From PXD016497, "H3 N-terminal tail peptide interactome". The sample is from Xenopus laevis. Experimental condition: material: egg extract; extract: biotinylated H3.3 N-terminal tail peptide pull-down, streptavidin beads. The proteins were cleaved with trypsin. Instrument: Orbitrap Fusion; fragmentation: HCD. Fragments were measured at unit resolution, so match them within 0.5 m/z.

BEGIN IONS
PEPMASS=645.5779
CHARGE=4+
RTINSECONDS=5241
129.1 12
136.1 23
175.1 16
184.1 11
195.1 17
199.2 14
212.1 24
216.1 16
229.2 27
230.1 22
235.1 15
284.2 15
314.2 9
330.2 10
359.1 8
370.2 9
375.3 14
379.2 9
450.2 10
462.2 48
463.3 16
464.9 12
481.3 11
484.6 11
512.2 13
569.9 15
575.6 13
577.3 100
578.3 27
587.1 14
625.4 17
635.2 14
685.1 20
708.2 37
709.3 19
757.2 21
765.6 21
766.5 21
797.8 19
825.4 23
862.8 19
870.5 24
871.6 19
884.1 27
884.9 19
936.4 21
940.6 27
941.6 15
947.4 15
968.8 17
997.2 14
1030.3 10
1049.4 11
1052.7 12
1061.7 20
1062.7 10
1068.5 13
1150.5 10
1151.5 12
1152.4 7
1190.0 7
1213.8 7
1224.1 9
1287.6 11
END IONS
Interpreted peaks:
y1 175.1
b2-NH3 212.1
b2 229.2
b3 330.2
y3 375.3
y4 462.2
y4 13C 463.3
y5 577.3
y5 13C 578.3
b5 or b15+++ 587.1
y6 708.2
y6 13C 709.3
y15++ 884.1
y8 936.4
y16++ 940.6
y17++ 997.2
y9 1049.4
y18++ 1061.7
y10 1150.5
y11 1287.6
Candidate: NNTQELLTQLHHTIDLMDSVTR, probability 99%
Mods: none
Chemical formula: C108H179N33O38S
Theoretical neutral mass: 2578.2809 Da
Share of listed intensity explained: 44%
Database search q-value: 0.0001
From protein: Perilipin (plin3.S, Q6DE12)
Taxon: Xenopus laevis
Residues the ladder does not order: T8-H11, D15-L16, V20-T21